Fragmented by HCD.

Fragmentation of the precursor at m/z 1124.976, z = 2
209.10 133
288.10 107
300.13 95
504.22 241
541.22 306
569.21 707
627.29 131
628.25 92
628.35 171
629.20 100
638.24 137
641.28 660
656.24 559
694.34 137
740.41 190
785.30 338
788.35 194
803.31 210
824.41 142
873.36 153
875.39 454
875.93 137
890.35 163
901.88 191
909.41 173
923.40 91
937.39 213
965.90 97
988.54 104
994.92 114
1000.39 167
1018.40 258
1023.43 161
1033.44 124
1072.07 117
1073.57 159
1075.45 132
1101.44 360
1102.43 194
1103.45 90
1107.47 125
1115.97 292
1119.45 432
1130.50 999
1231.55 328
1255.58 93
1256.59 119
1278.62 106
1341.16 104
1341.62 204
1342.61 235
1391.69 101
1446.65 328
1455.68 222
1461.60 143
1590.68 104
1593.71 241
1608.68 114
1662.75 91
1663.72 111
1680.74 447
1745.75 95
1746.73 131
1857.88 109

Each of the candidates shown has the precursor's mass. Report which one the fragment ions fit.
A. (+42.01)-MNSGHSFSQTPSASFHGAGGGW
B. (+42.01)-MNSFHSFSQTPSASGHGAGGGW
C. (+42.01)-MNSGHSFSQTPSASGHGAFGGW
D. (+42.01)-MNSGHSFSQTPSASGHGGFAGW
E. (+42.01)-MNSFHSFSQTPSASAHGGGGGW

A, sequence (+42.01)-MNSGHSFSQTPSASFHGAGGGW.

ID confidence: very high
Assignments: 504.22 y6, 641.28 y7, 788.35 y8, 875.39 y9, 1033.44 y11, 1130.50 y12, 1231.55 y13, 1446.65 y15, 1593.71 y16, 1680.74 y17, 909.41 y18^2, 288.10 b2, 569.21 b5, 656.24 b6, 803.31 b7, 890.35 b8, 1018.40 b9, 1119.45 b10, 1461.60 b14, 1608.68 b15, 1745.75 b16, 873.36 b16^2, 901.88 b17^2, 937.39 b18^2, 965.90 b19^2, 1341.62 y14-H2O, 1662.75 y17-H2O, 1663.72 y17-NH3, 638.24 b6-H2O, 785.30 b7-H2O, 1000.39 b9-H2O, 1101.44 b10-H2O, 1102.43 b10-NH3, 1590.68 b15-H2O, 541.22 a5, 1115.97 parent-H2O^2, 627.29 PSASFH internal, 1342.61 y14-H2O 13C